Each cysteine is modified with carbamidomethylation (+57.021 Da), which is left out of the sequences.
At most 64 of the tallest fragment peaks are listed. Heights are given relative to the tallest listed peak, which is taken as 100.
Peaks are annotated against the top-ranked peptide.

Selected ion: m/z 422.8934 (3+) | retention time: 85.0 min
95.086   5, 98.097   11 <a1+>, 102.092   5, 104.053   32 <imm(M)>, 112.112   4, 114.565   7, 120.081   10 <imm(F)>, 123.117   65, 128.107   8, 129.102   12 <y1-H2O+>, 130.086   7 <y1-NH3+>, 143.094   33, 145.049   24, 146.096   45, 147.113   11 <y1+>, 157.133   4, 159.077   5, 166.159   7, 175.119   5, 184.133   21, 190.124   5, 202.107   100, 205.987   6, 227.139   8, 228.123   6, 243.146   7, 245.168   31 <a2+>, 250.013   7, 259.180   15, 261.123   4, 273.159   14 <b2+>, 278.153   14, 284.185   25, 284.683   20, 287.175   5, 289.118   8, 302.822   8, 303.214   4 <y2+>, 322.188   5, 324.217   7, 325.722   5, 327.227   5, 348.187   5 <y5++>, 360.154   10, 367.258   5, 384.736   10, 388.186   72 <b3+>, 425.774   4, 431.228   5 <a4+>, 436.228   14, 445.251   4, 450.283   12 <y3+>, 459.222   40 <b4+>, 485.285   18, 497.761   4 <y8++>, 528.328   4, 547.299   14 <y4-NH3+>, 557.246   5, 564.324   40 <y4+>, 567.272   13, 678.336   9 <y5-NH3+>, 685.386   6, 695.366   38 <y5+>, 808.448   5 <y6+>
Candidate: [+26.0157]-VFDAIMNFRK - probable
PTMs: an acetaldehyde adduct on the N-terminus
Calculated monoisotopic mass: 1265.6591 Da
Error: -0.5 ppm
Organism: Mus musculus

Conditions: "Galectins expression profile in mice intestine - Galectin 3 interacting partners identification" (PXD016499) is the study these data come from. Taxon: Mus musculus. Recorded for this sample: strain: C57BL/6; material: jejunum enterocytes. Cleaved with trypsin. Fragmentation | HCD.